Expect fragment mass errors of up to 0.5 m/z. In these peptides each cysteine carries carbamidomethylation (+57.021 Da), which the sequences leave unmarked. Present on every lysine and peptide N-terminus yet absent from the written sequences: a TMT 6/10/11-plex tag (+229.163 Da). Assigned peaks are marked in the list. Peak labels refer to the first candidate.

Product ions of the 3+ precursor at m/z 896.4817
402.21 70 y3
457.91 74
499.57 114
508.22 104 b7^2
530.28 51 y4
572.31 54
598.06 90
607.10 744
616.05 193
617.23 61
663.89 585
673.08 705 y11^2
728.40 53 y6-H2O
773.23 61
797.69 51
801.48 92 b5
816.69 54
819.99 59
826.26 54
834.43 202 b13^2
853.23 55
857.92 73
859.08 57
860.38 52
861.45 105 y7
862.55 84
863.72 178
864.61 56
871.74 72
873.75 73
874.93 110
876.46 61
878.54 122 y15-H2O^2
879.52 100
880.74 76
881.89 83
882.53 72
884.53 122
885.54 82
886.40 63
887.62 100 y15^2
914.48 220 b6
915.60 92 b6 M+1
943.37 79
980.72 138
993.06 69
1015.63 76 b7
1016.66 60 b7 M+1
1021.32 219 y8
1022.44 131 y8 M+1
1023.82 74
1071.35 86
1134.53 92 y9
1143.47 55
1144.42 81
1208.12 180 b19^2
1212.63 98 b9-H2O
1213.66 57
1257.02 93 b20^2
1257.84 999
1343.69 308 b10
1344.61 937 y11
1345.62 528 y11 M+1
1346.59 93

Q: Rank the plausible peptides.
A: LM[+15.9949]TPLLTQSIPLICDESQQVR, probability 99%